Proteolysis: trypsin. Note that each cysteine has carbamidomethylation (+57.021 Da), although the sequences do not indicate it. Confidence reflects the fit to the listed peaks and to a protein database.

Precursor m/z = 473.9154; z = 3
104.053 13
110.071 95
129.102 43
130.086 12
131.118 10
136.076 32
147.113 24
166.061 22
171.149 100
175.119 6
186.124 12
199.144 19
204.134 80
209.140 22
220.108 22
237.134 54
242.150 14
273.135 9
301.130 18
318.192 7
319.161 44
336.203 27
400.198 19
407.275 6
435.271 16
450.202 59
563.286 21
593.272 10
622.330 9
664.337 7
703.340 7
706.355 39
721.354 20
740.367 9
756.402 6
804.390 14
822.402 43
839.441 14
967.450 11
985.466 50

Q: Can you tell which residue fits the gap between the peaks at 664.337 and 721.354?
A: Here the gap is 57.017, a match for glycine (G) with its residue mass of 57.021.

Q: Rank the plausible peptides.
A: VVVHYTGTLMDGK
Chance of being right: 0.98

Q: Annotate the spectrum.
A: 147.113: y(1) | 204.134: y(2) | 319.161: y(3) | 450.202: y(4) | 563.286: y(5) | 664.337: y(6) | 721.354: y(7) | 822.402: y(8) | 985.466: y(9) | 199.144: b(2) | 435.271: b(4) | 756.402: b(7) | 129.102: y(1)-H2O | 130.086: y(1)-NH3 | 186.124: y(2)-H2O | 703.340: y(7)-H2O | 804.390: y(8)-H2O | 967.450: y(9)-H2O | 839.441: b(8)-H2O | 171.149: a(2) | 407.275: a(4) | 209.140: internal-VH-CO | 237.134: internal-VH | 273.135: internal-HY-CO | 301.130: internal-HY | 336.203: internal-VVH | 400.198: internal-VHY | 104.053: immonium M | 110.071: immonium H | 136.076: immonium Y

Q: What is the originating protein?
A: peptidylprolyl isomerase (Q8MTB4), residues 23 to 35.

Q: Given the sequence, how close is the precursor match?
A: The theoretical m/z is 473.9149, which gives an error of +1.1 ppm.